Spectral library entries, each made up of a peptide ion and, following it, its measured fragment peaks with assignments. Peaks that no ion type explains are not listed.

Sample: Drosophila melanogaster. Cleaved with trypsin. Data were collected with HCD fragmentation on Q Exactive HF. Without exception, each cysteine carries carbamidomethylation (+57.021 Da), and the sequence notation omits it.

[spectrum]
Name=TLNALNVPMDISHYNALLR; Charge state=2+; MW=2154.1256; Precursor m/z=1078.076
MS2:
• MZ: 158.093 i: 3 assignment: y(1)-17
• MZ: 175.119 i: 5 assignment: y(1)
• MZ: 186.087 i: 3 assignment: int. NA
• MZ: 187.144 i: 4 assignment: a(2)
• MZ: 215.140 i: 4 assignment: b(2)
• MZ: 228.135 i: 3 assignment: int. LN
• MZ: 299.171 i: 8 assignment: int. LNA
• MZ: 311.172 i: 2 assignment: b(3)-18
• MZ: 329.182 i: 9 assignment: b(3)
• MZ: 344.128 i: 2 assignment: int. PMD
• MZ: 372.225 i: 2 assignment: a(4)
• MZ: 382.209 i: 5 assignment: b(4)-18
• MZ: 398.241 i: 1 assignment: int. ALNV
• MZ: 400.219 i: 15 assignment: b(4)
• MZ: 401.288 i: 1 assignment: y(3)
• MZ: 413.214 i: 3 assignment: int. NALN
• MZ: 485.309 i: 2 assignment: a(5)
• MZ: 496.274 i: 2 assignment: b(5)-17
• MZ: 513.303 i: 4 assignment: b(5)
• MZ: 586.369 i: 3 assignment: y(5)
• MZ: 592.313 i: 2 assignment: y(10)-18^2
• MZ: 609.336 i: 3 assignment: b(6)-18
• MZ: 610.322 i: 6 assignment: b(6)-17
• MZ: 627.348 i: 5 assignment: b(6)
• MZ: 708.407 i: 2 assignment: b(7)-18
• MZ: 709.393 i: 5 assignment: b(7)-17
• MZ: 715.367 i: 7 assignment: y(12)^2
• MZ: 726.418 i: 8 assignment: b(7)
• MZ: 749.432 i: 4 assignment: y(6)
• MZ: 764.900 i: 2 assignment: y(13)^2
• MZ: 868.927 i: 2 assignment: b(16)-18^2
• MZ: 886.487 i: 4 assignment: y(7)
• MZ: 973.522 i: 9 assignment: y(8)
• MZ: 1069.561 i: 2 assignment: parent-17^2
• MZ: 1086.607 i: 13 assignment: y(9)
• MZ: 1201.635 i: 4 assignment: y(10)
• MZ: 1332.669 i: 3 assignment: y(11)
• MZ: 1412.698 i: 6 assignment: y(12)-17
• MZ: 1429.728 i: 100 assignment: y(12)
• MZ: 1528.797 i: 10 assignment: y(13)
• MZ: 1625.810 i: 2 assignment: y(14)-17
• MZ: 1642.841 i: 16 assignment: y(14)
• MZ: 1736.835 i: 21 assignment: b(16)-18
• MZ: 1755.930 i: 4 assignment: y(15)
Posterior probability: 0.99

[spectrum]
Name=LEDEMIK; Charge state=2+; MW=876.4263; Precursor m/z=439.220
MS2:
• MZ: 84.045 i: 3 assignment: immonium E-18
• MZ: 84.081 i: 8 assignment: immonium K-17
• MZ: 86.097 i: 100 assignment: immonium L/I
• MZ: 102.055 i: 6 assignment: immonium E
• MZ: 129.102 i: 12 assignment: y(1)-18
• MZ: 130.086 i: 11 assignment: y(1)-17
• MZ: 147.113 i: 22 assignment: y(1)
• MZ: 215.139 i: 26 assignment: a(2)
• MZ: 242.185 i: 1 assignment: y(2)-18
• MZ: 243.134 i: 7 assignment: b(2)
• MZ: 245.076 i: 10 assignment: int. ED
• MZ: 260.197 i: 16 assignment: y(2)
• MZ: 261.091 i: 3 assignment: int. EM
• MZ: 374.120 i: 8 assignment: int. EDE
• MZ: 376.116 i: 9 assignment: int. DEM
• MZ: 391.237 i: 6 assignment: y(3)
• MZ: 505.160 i: 2 assignment: int. EDEM
• MZ: 520.280 i: 5 assignment: y(4)
• MZ: 635.308 i: 11 assignment: y(5)
• MZ: 764.353 i: 5 assignment: y(6)
Posterior probability: 0.99

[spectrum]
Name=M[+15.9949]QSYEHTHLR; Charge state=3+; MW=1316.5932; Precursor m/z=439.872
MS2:
• MZ: 101.072 i: 26 assignment: immonium Q
• MZ: 102.056 i: 9 assignment: immonium E
• MZ: 110.072 i: 100 assignment: immonium H
• MZ: 136.076 i: 45 assignment: immonium Y
• MZ: 175.119 i: 72 assignment: y(1)
• MZ: 212.103 i: 7 assignment: b(2)-64
• MZ: 213.134 i: 6 assignment: y(3)^2
• MZ: 216.099 i: 10 assignment: int. QS
• MZ: 223.108 i: 36 assignment: int. SY-28
• MZ: 239.114 i: 8 assignment: int. HT
• MZ: 251.103 i: 6 assignment: int. SY
• MZ: 259.077 i: 6 assignment: b(2)-17
• MZ: 263.660 i: 17 assignment: y(4)^2
• MZ: 267.109 i: 6 assignment: int. EH
• MZ: 276.101 i: 8 assignment: b(2)
• MZ: 288.205 i: 30 assignment: y(2)
• MZ: 323.182 i: 40 assignment: y(5)-18^2
• MZ: 332.188 i: 48 assignment: y(5)^2
• MZ: 387.703 i: 18 assignment: y(6)-18^2
• MZ: 396.704 i: 7 assignment: y(6)^2
• MZ: 418.538 i: 6 assignment: parent-64^3
• MZ: 418.873 i: 6 assignment: parent-64^3 13C
• MZ: 425.262 i: 60 assignment: y(3)
• MZ: 434.199 i: 50 assignment: parent-17^3
• MZ: 469.240 i: 8 assignment: y(7)-18^2
• MZ: 478.243 i: 17 assignment: y(7)^2
• MZ: 512.753 i: 10 assignment: y(8)-18^2
• MZ: 521.760 i: 37 assignment: y(8)^2
• MZ: 526.311 i: 81 assignment: y(4)
• MZ: 577.277 i: 51 assignment: y(9)-17^2
• MZ: 645.361 i: 10 assignment: y(5)-18
• MZ: 663.369 i: 34 assignment: y(5)
• MZ: 774.411 i: 5 assignment: y(6)-18
• MZ: 792.410 i: 19 assignment: y(6)
Posterior probability: 0.99

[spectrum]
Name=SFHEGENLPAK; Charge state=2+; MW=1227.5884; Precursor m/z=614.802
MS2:
• MZ: 86.097 i: 20 assignment: immonium L/I
• MZ: 110.072 i: 81 assignment: immonium H
• MZ: 120.081 i: 8 assignment: immonium F
• MZ: 129.102 i: 32 assignment: y(1)-18
• MZ: 130.086 i: 24 assignment: y(1)-17
• MZ: 141.102 i: 6 assignment: int. PA-28
• MZ: 147.113 i: 42 assignment: y(1)
• MZ: 169.097 i: 12 assignment: int. PA
• MZ: 200.140 i: 4 assignment: y(2)-18
• MZ: 207.113 i: 41 assignment: a(2)
• MZ: 218.150 i: 18 assignment: y(2)
• MZ: 235.107 i: 2 assignment: b(2)
• MZ: 239.114 i: 6 assignment: int. HE-28
• MZ: 249.097 i: 7 assignment: int. HE-18
• MZ: 267.108 i: 20 assignment: int. HE
• MZ: 285.134 i: 6 assignment: int. FH
• MZ: 297.191 i: 7 assignment: y(3)-18
• MZ: 301.114 i: 4 assignment: int. GEN
• MZ: 315.203 i: 100 assignment: y(3)
• MZ: 354.156 i: 29 assignment: b(3)-18
• MZ: 372.167 i: 35 assignment: b(3)
• MZ: 401.159 i: 2 assignment: b(7)^2
• MZ: 428.290 i: 8 assignment: y(4)
• MZ: 453.174 i: 2 assignment: int. HEGE
• MZ: 473.214 i: 5 assignment: a(4)
• MZ: 488.747 i: 2 assignment: y(9)-18^2
• MZ: 489.245 i: 3 assignment: y(9)-18^2 13C
• MZ: 497.751 i: 75 assignment: y(9)^2
• MZ: 501.208 i: 16 assignment: b(4)
• MZ: 542.329 i: 6 assignment: y(5)
• MZ: 558.230 i: 3 assignment: b(5)
• MZ: 571.288 i: 6 assignment: y(10)^2
• MZ: 605.793 i: 2 assignment: parent-18^2
• MZ: 671.370 i: 2 assignment: y(6)
• MZ: 687.275 i: 7 assignment: b(6)
• MZ: 728.393 i: 40 assignment: y(7)
• MZ: 773.323 i: 2 assignment: a(7)
• MZ: 783.302 i: 2 assignment: b(7)-18
• MZ: 801.313 i: 22 assignment: b(7)
• MZ: 839.427 i: 6 assignment: y(8)-18
• MZ: 857.436 i: 47 assignment: y(8)
• MZ: 886.407 i: 9 assignment: a(8)
• MZ: 896.393 i: 4 assignment: b(8)-18
• MZ: 914.403 i: 19 assignment: b(8)
• MZ: 994.493 i: 17 assignment: y(9)
Posterior probability: 0.99

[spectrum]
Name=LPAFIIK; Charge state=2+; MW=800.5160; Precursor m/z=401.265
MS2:
• MZ: 70.066 i: 47 assignment: immonium P
• MZ: 84.081 i: 6 assignment: immonium K-17
• MZ: 86.097 i: 100 assignment: immonium L/I
• MZ: 120.081 i: 3 assignment: immonium F
• MZ: 129.103 i: 11 assignment: y(1)-18
• MZ: 130.086 i: 8 assignment: y(1)-17
• MZ: 141.103 i: 9 assignment: int. PA-28
• MZ: 147.113 i: 16 assignment: y(1)
• MZ: 169.097 i: 8 assignment: int. PA
• MZ: 219.114 i: 3 assignment: int. AF
• MZ: 260.198 i: 8 assignment: y(2)
• MZ: 316.164 i: 17 assignment: int. PAF
• MZ: 332.197 i: 2 assignment: int. AFI
• MZ: 344.723 i: 35 assignment: y(6)^2
• MZ: 429.250 i: 15 assignment: b(4)
• MZ: 520.349 i: 7 assignment: y(4)
• MZ: 542.338 i: 3 assignment: b(5)
• MZ: 591.381 i: 7 assignment: y(5)
• MZ: 688.433 i: 3 assignment: y(6)
Posterior probability: 0.99